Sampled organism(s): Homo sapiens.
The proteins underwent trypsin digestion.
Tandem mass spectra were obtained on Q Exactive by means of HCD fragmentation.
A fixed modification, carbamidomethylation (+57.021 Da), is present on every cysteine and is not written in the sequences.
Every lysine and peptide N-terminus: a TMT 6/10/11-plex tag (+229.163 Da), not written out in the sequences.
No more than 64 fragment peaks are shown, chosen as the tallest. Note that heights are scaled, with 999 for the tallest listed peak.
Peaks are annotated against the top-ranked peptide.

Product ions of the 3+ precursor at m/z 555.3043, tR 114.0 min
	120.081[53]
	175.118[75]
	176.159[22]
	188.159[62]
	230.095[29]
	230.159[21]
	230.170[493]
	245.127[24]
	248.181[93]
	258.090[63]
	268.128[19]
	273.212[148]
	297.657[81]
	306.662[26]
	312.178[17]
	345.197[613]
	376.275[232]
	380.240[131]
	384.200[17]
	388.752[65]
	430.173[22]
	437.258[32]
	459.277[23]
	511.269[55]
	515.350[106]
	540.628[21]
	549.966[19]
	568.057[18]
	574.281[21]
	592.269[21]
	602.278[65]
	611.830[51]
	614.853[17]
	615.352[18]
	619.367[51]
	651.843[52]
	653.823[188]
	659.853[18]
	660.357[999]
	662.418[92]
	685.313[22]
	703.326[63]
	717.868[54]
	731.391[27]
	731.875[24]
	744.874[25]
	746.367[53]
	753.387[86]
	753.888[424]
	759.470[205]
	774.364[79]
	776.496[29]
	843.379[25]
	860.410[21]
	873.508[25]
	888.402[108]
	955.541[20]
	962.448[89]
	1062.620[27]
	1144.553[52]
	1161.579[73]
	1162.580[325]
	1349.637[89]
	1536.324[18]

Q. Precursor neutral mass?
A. 1662.891 Da, where the mass equals 3 times (m/z − 1.00728).

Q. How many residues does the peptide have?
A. It contains 10 residues.

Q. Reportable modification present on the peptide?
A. No.

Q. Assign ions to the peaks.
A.
660.357: y9²⁺
345.197: b1
230.170: tag ion
376.275: y1
759.470: y4-NH3
380.240: y4-NH3²⁺
888.402: b6
515.350: y2-NH3
662.418: y3-NH3
774.364: b5
388.752: y4²⁺
602.278: b3
258.090: int(PC)
703.326: b4
120.081: imm. F
746.367: a5
651.843: y9-NH3²⁺
611.830: y8²⁺
437.258: y5-NH3²⁺
776.496: y4
230.095: int(PC-CO)
1062.620: y7
873.508: y5-NH3
245.127: int(PF)
430.173: int(PCTA)
685.313: b4-H2O
860.410: a6
574.281: a3

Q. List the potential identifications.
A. DPCTANPFRK
Certainty: firm, 99%
Other possibilities: nothing close

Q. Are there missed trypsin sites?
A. The peptide has 1, after R9.